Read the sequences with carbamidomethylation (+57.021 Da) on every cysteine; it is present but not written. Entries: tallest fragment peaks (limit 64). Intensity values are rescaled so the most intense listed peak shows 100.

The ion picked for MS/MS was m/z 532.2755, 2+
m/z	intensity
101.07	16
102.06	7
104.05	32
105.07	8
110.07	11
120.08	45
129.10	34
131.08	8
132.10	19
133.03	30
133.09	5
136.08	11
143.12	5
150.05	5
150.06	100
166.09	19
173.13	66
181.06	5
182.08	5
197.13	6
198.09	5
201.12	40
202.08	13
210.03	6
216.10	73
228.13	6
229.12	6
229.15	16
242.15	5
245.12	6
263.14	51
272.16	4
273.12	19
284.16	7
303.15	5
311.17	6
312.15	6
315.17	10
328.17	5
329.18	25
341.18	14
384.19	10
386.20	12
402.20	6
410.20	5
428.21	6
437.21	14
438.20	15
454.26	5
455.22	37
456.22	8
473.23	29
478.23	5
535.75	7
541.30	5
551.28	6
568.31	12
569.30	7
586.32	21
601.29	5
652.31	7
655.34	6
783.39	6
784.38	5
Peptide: SLNSAISQLM (99%)
Modifications: none; Molecular formula: C44H78N12O16S; Calculated mass: 1062.5379 Da; Precursor error: -1.4 ppm; Intensity explained: 63%; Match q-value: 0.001; Protein match: Leucine--tRNA ligase, mitochondrial (LARS2, Q15031); Protein positions: 748-757; Specificity: one end was not made by the enzyme
Ions assigned:
  150.06 y1
  263.14 y2
  478.23 y4
  201.12 b2
  315.17 b3
  402.20 b4
  473.23 b5
  586.32 b6
  384.19 b4-H2O
  455.22 b5-H2O
  568.31 b6-H2O
  569.30 b6-NH3
  655.34 b7-H2O
  783.39 b8-H2O
  784.38 b8-NH3
  173.13 a2
  198.09 int. SQ-H2O
  202.08 int. NS
  216.10 int. SQ
  228.13 int. LN
  242.15 int. QL
  272.16 int. SAI
  273.12 int. NSA
  311.17 int. ISQ-H2O
  329.18 int. ISQ
  386.20 int. LNSA
  101.07 imm. Q
  104.05 imm. M

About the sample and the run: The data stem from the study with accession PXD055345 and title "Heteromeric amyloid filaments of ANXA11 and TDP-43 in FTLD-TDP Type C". The sample was sourced from Homo sapiens. The sample: material: prefrontal cortex, sarkosyl-insoluble filament extract; clinical group: FTLD-TDP type C; extract: sarkosyl-insoluble, chymotrypsin digest; fraction: 4. Protease used: chymotrypsin. The instrument was Q Exactive Plus, and the fragmentation method was HCD.